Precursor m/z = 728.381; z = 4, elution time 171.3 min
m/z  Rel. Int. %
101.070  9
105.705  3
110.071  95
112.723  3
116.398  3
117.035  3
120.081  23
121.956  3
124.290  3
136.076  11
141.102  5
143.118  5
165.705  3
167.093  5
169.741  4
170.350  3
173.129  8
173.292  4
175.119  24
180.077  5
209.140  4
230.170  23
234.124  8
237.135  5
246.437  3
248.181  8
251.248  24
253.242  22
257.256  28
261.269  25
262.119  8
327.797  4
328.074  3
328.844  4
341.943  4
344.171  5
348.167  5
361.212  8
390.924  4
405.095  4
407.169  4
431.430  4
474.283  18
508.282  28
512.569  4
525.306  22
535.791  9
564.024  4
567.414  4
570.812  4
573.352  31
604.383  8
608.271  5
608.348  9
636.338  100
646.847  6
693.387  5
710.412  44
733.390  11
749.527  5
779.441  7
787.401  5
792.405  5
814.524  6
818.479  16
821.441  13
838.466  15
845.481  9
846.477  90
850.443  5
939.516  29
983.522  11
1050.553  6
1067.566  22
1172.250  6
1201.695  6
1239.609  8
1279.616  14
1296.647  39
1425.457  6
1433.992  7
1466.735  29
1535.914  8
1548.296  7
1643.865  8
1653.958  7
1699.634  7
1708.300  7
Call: (+229.16)-MFQPLHSLNFGIGGDQTQHVLWR - firm, 99%
Modified residues: a TMT 6/10/11-plex tag on the N-terminus
Formula: C130[13C]4H201N36[15N]O34S
Matched intensity: 66%
Backbone bonds with an ion: 17 of 22
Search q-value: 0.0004
Organism: Mytilus galloprovincialis
Peaks accounted for: imm Q = 101.07; imm H = 110.07; imm F = 120.08; y1 = 175.12; internal HV-CO = 209.14; intact tag = 230.17; internal NF-CO = 234.12; internal HV = 237.14; internal NF = 262.12; y2-NH3 = 344.17; b1 = 361.21; y3 = 474.28; b2 = 508.28; b7(2+) = 535.79; y4 = 573.35; a3 = 608.35; b3 = 636.34; y5-NH3 = 693.39; y5 = 710.41; b4 = 733.39; a5 = 818.48; y6-NH3 = 821.44; y6 = 838.47; b5 = 846.48; y7 = 939.52; b6 = 983.52; y8-NH3 = 1050.55; y8 = 1067.57; y10 = 1239.61; y11-NH3 = 1279.62; y11 = 1296.65; y13 = 1466.74

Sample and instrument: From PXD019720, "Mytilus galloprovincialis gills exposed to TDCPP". The material is from Mytilus galloprovincialis. Experimental condition: run type: fraction series; material: gills; mixed conditions: control, solvent control (acetone) and TDCPP 10 µg/L at 7 and 28 days; extract: high pH reversed-phase peptide fraction; fraction: fraction 8. Enzyme: trypsin. Instrument for these spectra: LTQ Orbitrap Elite.